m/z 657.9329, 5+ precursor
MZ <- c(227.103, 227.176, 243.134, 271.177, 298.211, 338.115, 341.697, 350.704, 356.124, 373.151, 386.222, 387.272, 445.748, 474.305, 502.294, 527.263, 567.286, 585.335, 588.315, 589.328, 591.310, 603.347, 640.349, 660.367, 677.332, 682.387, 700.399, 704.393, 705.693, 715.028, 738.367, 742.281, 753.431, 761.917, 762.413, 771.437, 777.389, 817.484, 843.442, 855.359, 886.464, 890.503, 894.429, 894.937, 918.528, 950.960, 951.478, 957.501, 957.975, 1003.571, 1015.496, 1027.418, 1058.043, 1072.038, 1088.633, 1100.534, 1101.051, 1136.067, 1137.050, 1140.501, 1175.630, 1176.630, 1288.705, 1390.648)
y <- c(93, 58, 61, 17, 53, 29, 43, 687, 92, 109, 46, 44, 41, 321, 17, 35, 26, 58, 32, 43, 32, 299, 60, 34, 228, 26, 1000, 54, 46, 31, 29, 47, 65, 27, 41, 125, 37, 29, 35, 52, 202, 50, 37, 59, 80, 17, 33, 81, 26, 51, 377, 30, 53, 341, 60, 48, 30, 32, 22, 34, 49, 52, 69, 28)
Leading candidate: LEFHLLHIGDLPHYNDDLWADAPESVLR (99%)
Modifications: none | Elemental formula: C151H221N39O44 | Monoisotopic mass: 3284.6255 Da | Backbone bonds with an ion: 20 of 27 | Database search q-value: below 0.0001 | Measured neutral mass: 3284.628 Da | Order not shown by the fragments: L1-E2, F3-H4, G9-D10, P12-H13, N15-D16, V26-R28
Fragment assignments: int. PE 227.103 | b2 243.134 | y2-NH3 271.177 | y6-H2O^2+ 341.697 | y6^2+ 350.704 | int. WAD 373.151 | y7^2+ 386.222 | y3 387.272 | b7^2+ 445.748 | y4 474.305 | b8^2+ 502.294 | b4 527.263 | y5-H2O 585.335 | b10^2+ 588.315 | y5 603.347 | b5 640.349 | b17^3+ 677.332 | y6-H2O 682.387 | y6 700.399 | b18^3+ 715.028 | int. PHYNDD 742.281 | b6 753.431 | b13^2+ 761.917 | b13^2+ M+1 762.413 | y7 771.437 | b14^2+ 843.442 | y8 886.464 | y9 957.501 | b16^2+ 957.975 | b8 1003.571 | b17^2+ 1015.496 | b18^2+ 1072.038 | b10 1175.630 | b10 M+1 1176.630 | b11 1288.705
Looks chimeric with: ILAVTILTSLDR [z=2] - b2 227.176 | b3 298.211 | y5 591.310 | y6 704.393 | y7 817.484 | y8 918.528 | y10 1088.633

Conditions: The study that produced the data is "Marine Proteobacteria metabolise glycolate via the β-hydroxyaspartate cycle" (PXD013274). The sample is from Paracoccus denitrificans PD1222. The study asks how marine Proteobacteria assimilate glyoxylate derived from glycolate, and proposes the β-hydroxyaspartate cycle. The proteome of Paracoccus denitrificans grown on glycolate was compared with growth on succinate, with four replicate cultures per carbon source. Recorded for this sample: strain: PD1222; material: cells; time: mid-exponential phase; extract: SDS lysate, tryptic peptides (SP3). Cleavage enzyme: trypsin. Instrument = Q Exactive.